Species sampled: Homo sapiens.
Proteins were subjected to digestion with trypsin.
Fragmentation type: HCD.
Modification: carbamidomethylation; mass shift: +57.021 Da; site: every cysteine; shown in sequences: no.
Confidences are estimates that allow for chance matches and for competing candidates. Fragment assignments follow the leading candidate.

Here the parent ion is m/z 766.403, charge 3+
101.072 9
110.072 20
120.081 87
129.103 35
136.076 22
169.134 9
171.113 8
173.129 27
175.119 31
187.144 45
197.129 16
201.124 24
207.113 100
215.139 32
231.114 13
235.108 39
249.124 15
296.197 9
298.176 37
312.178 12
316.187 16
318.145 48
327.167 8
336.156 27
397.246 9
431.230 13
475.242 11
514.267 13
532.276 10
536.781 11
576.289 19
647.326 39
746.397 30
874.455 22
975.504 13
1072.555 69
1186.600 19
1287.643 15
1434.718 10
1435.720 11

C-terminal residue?
R (arginine).

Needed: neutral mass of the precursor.
2296.187 Da; that is (m/z − 1.00728) times 3.

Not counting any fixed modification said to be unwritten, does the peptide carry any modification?
Nope.

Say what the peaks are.
immonium Q = 101.07, immonium H = 110.07, immonium F = 120.08, immonium Y = 136.08, internal VA = 171.11, internal TV-CO = 173.13, y1 = 175.12, internal TL-CO = 187.14, internal TL-H2O = 197.13, internal TV = 201.12, a2 = 207.11, internal TL = 215.14, internal FT-H2O = 231.11, b2 = 235.11, internal FT = 249.12, internal TLT-H2O = 298.18, y2 = 312.18, internal TLT = 316.19, b3-H2O = 318.15, internal PTQ = 327.17, b3 = 336.16, b4-H2O = 431.23, y3 = 475.24, b5-H2O = 532.28, y9++ = 536.78, y4 = 576.29, y5 = 647.33, y6 = 746.40, y7 = 874.46, y8 = 975.50, y9 = 1072.56, y10 = 1186.60, y11 = 1287.64, y12 = 1434.72, y12 13C = 1435.72

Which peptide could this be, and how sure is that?
SFTLTITVFTNPTQVATYHR
Confidence: near certain